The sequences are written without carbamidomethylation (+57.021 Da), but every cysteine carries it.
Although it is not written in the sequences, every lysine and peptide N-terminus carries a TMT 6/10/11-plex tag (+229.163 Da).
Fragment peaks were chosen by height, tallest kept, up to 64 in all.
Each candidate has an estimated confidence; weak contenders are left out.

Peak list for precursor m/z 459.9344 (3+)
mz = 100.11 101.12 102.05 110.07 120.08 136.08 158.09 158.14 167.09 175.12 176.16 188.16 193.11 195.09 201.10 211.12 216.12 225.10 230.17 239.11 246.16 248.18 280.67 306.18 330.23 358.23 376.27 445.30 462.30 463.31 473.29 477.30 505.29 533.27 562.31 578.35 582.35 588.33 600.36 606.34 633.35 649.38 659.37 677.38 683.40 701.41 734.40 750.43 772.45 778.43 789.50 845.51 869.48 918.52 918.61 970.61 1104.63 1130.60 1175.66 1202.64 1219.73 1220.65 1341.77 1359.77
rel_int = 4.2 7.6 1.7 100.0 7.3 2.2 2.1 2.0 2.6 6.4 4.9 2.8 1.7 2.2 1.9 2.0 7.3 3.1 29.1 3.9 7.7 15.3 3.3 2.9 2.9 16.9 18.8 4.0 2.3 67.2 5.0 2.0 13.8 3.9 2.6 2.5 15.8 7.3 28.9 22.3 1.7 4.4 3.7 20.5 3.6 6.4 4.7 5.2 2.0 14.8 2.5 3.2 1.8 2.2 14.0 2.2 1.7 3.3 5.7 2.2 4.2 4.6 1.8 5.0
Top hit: QFTATHSK, probability 99%
Elemental formula: C56[13C]8H102N14[15N]2O17; Calculated mass: 1376.7818 Da; Precursor error: -0.3 ppm; Intensity explained: 73%; Bond coverage: 7 of 7; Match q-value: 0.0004; From protein: Peptidase M20 domain-containing protein 2 (NEMVEDRAFT_v1g132910, A7SUT4); Protein's organism: Nematostella vectensis; Measured neutral mass: 1376.781 Da
Ions assigned: [(110.07, "H immonium"), (120.08, "F immonium"), (211.12, "TH-CO internal"), (225.10, "HS internal"), (230.17, "whole tag"), (239.11, "TH internal"), (330.23, "a(1)"), (358.23, "b(1)"), (376.27, "y(1)"), (445.30, "y(2)-H2O"), (463.31, "y(2)"), (477.30, "a(2)"), (505.29, "b(2)"), (578.35, "a(3)"), (582.35, "y(3)-H2O"), (588.33, "b(3)-H2O"), (600.36, "y(3)"), (606.34, "b(3)"), (649.38, "a(4)"), (659.37, "b(4)-H2O"), (677.38, "b(4)"), (683.40, "y(4)-H2O"), (701.41, "y(4)"), (750.43, "a(5)"), (772.45, "y(5)"), (778.43, "b(5)")]

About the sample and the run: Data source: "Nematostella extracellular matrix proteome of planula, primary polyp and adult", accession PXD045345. Material from Nematostella vectensis was analysed. Sample conditions: material: decellularized mesoglea (extracellular matrix). enzyme=trypsin. Which instrument? Q Exactive.